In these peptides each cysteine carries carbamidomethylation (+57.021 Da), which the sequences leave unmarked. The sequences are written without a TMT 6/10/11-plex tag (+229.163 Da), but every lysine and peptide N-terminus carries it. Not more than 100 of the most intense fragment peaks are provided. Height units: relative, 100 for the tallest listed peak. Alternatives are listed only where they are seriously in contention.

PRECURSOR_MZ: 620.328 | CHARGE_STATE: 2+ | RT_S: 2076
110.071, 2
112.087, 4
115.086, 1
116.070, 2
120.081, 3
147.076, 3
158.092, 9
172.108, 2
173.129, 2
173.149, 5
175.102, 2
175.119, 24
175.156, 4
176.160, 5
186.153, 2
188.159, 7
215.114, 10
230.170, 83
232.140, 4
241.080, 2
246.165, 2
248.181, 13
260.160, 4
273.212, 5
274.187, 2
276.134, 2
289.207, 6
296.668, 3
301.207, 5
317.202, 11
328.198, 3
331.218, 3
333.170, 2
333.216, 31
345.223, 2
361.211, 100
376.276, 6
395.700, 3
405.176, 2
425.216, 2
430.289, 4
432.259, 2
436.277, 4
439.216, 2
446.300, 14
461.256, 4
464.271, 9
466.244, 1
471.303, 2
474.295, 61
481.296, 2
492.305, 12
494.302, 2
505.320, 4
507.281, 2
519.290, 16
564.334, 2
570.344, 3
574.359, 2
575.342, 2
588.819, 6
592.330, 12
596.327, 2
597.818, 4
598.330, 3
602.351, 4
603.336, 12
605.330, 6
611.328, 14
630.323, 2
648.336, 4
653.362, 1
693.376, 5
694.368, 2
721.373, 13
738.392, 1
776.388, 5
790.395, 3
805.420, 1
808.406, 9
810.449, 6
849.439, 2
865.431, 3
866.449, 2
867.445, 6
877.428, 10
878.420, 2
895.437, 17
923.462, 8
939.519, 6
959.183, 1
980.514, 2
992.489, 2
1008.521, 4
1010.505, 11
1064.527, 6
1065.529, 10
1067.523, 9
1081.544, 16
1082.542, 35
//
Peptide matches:
- SFQQ[+0.9840]SSLGR	very high, 99%
Calculated mass: 1238.6458 Da
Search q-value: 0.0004
Measured neutral mass: 1238.641 Da
Stretches of unproven order: none
Interpreted peaks: 112.087 = R-17 immonium, 120.081 = F immonium, 158.092 = y(1)-17, 175.119 = y(1), 215.114 = y(2)-17, 230.170 = whole tag, 232.140 = y(2), 289.207 = a(1), 317.202 = b(1), 328.198 = y(3)-17, 345.223 = y(3), 405.176 = FQQ[+0.9840] internal, 432.259 = y(4), 436.277 = a(2), 464.271 = b(2), 519.290 = y(5), 564.334 = a(3), 592.330 = b(3), 611.328 = p-18^2, 630.323 = y(6)-18, 648.336 = y(6), 693.376 = a(4), 721.373 = b(4), 776.388 = y(7), 790.395 = b(5)-18, 808.406 = b(5), 867.445 = a(6), 877.428 = b(6)-18, 878.420 = b(6)-17, 895.437 = b(6), 923.462 = y(8), 1008.521 = b(7), 1065.529 = b(8)

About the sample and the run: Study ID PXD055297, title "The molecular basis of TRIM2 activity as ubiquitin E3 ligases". Organisms in this study: Homo sapiens and Mus musculus. Proteolysis was carried out with trypsin. The method of fragmentation was HCD.